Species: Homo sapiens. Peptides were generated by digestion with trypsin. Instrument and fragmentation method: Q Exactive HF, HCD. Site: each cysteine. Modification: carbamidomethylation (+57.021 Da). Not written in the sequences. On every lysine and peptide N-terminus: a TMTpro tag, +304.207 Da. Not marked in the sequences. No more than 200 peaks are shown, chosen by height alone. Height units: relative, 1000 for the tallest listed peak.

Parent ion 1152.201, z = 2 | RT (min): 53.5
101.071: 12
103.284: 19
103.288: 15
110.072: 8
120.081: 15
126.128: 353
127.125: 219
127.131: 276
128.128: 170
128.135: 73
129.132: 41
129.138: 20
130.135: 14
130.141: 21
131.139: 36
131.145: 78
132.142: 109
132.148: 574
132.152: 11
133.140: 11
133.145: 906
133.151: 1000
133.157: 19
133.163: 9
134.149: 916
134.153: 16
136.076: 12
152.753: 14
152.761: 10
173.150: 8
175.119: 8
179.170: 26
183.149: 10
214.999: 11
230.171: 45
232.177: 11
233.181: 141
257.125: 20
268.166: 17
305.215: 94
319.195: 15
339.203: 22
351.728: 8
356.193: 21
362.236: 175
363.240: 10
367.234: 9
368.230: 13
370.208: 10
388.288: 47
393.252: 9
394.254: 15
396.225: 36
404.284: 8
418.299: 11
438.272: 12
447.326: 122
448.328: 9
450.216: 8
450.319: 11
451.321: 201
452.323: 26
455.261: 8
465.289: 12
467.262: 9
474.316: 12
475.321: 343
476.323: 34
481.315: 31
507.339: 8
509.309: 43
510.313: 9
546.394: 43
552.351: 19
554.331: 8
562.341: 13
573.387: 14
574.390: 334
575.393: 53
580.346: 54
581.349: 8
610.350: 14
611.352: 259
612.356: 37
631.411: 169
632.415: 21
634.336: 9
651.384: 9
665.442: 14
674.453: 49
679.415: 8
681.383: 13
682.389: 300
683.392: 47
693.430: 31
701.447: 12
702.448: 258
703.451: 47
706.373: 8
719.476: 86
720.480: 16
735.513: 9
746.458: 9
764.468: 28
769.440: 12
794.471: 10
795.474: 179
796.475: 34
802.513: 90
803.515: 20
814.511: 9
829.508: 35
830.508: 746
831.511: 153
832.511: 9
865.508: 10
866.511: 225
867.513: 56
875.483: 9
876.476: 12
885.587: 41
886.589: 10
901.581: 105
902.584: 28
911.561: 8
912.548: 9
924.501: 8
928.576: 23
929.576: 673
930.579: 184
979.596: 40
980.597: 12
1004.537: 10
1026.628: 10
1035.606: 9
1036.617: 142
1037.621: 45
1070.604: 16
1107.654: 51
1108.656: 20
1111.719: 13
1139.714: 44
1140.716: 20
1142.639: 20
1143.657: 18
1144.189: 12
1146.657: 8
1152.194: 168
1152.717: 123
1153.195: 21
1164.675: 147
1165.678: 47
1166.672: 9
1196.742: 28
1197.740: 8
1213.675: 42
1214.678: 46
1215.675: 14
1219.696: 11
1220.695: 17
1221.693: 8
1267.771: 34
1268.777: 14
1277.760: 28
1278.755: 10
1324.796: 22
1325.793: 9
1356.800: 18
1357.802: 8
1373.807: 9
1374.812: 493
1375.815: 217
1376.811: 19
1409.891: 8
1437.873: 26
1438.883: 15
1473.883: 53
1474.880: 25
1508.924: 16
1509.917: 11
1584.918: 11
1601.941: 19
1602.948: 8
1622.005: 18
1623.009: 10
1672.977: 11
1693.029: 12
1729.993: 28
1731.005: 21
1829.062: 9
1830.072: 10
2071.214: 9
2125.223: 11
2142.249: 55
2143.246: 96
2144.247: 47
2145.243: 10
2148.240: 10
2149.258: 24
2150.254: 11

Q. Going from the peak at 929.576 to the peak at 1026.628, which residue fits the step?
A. The residue matching the gap of 97.052 is proline (P), residue mass 97.053.

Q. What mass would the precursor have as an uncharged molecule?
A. A neutral mass of 2302.387 Da follows from (m/z − 1.00728) × 2.

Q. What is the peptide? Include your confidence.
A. GIVGAQVPLGAGIALACK, probability 90%

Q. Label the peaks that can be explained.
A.
451.321,y(1)
611.352,y(2)
682.389,y(3)
795.474,y(4)
866.511,y(5)
979.596,y(6)
1036.617,y(7)
1107.654,y(8)
1164.675,y(9)
1277.760,y(10)
1374.812,y(11)
1473.883,y(12)
1601.941,y(13)
1672.977,y(14)
1729.993,y(15)
865.508,y(15) 2+
1829.062,y(16)
362.236,b(1)
475.321,b(2)
574.390,b(3)
631.411,b(4)
702.448,b(5)
830.508,b(6)
929.576,b(7)
1026.628,b(8)
1139.714,b(9)
1196.742,b(10)
1267.771,b(11)
1324.796,b(12)
1437.873,b(13)
1508.924,b(14)
1622.005,b(15)
1693.029,b(16)
1584.918,y(13)-NH3
911.561,b(7)-H2O
912.548,b(7)-NH3
447.326,a(2)
546.394,a(3)
674.453,a(5)
802.513,a(6)
901.581,a(7)
1111.719,a(9)
1409.891,a(13)
1152.194,precursor 2+
257.125,int GAQ
268.166,int PLG
339.203,int PLGA
356.193,int VGAQ
367.234,int VPLG
396.225,int AQVP
438.272,int QVPL
509.309,int PLGAGI
101.071,Imm-Q
305.215,whole tag
126.128,tag reporter
127.125,tag reporter
127.131,tag reporter
128.128,tag reporter
128.135,tag reporter
129.132,tag reporter
129.138,tag reporter
130.135,tag reporter
130.141,tag reporter
131.139,tag reporter
131.145,tag reporter
132.142,tag reporter
132.148,tag reporter
132.152,tag reporter
133.140,tag reporter
133.145,tag reporter
133.151,tag reporter
133.157,tag reporter
134.149,tag reporter
134.153,tag reporter
363.240,b(1) isotope
448.328,a(2) isotope
452.323,y(1) isotope
476.323,b(2) isotope
510.313,int PLGAGI isotope
575.393,b(3) isotope
612.356,y(2) isotope
632.415,b(4) isotope
683.392,y(3) isotope
703.451,b(5) isotope
796.475,y(4) isotope
803.515,a(6) isotope
831.511,b(6) isotope
832.511,b(6) 2nd isotope
867.513,y(5) isotope
902.584,a(7) isotope
930.579,b(7) isotope
980.597,y(6) isotope
1037.621,y(7) isotope
1108.656,y(8) isotope
1140.716,b(9) isotope
1165.678,y(9) isotope
1166.672,y(9) 2nd isotope
1197.740,b(10) isotope
1268.777,b(11) isotope
1278.755,y(10) isotope
1325.793,b(12) isotope
1375.815,y(11) isotope
1376.811,y(11) 2nd isotope
1438.883,b(13) isotope
1474.880,y(12) isotope
1509.917,b(14) isotope
1602.948,y(13) isotope
1623.009,b(15) isotope
1731.005,y(15) isotope
1830.072,y(16) isotope